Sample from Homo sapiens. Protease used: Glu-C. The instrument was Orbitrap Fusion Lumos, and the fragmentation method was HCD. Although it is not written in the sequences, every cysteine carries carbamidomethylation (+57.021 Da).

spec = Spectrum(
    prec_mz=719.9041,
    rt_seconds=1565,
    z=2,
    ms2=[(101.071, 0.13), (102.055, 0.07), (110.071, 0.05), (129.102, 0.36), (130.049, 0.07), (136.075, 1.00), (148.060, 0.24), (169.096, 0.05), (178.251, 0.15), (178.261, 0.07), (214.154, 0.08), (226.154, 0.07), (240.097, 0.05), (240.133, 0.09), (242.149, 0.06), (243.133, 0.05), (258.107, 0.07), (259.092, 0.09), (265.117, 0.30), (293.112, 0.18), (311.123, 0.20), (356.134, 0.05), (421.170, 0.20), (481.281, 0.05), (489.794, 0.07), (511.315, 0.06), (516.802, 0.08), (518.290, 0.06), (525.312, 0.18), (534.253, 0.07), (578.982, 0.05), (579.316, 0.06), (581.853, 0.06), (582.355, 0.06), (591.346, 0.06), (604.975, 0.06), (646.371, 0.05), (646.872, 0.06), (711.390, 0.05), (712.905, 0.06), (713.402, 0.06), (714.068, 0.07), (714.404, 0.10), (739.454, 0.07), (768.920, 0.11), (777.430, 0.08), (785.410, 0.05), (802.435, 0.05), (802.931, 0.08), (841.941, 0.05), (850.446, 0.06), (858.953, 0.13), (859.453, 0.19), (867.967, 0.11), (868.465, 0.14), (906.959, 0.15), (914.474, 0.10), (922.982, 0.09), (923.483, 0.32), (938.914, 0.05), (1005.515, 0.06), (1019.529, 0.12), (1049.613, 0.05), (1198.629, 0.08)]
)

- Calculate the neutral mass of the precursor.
  It is 1437.794 Da, since (m/z − 1.00728) × 2 gives that value.

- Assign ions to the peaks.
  {"148.060": "y1", "242.149": "b2", "739.454": "b6", "489.794": "b9²⁺", "1049.613": "b10", "525.312": "b10²⁺", "581.853": "b11²⁺", "646.371": "b12²⁺", "130.049": "y1-H2O", "259.092": "y2-H2O", "646.872": "y12-H2O²⁺", "481.281": "b9-NH3²⁺", "516.802": "b10-NH3²⁺", "101.071": "a1", "214.154": "a2", "711.390": "parent-NH3²⁺", "102.055": "immonium E", "582.355": "b11²⁺ iso1"}

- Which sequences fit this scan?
  #1 QLRKVNPAAALEE - 0.98